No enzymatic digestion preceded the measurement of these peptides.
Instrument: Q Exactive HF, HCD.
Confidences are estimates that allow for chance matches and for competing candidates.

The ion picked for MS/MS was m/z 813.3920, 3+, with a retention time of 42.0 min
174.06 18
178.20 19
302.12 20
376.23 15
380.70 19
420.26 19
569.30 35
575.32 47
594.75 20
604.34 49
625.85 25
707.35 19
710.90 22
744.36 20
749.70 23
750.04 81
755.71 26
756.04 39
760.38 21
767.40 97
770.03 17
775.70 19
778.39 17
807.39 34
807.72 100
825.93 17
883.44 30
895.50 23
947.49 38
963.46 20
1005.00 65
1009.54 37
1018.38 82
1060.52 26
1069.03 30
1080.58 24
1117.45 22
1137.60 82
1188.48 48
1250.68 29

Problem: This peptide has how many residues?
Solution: Length: 22 residues.

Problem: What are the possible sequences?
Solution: (+42.01)-MQQDKDDDVALGANKYGTRSAL
Estimated confidence: confident

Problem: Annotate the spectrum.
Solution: 174.06 b1, 302.12 b2, 569.30 y11++, 594.75 b10++, 604.34 y6, 625.85 y12++, 710.90 y14++, 755.71 y21+++, 756.04 y21+++ 13C, 767.40 y7, 807.39 parent-H2O+++, 807.72 parent-NH3+++, 825.93 y16++, 883.44 y17++, 895.50 y8, 947.49 y18++, 1005.00 y19++, 1009.54 y9, 1018.38 b8, 1060.52 y20-NH3++, 1069.03 y20++, 1080.58 y10, 1117.45 b9, 1137.60 y11, 1188.48 b10, 1250.68 y12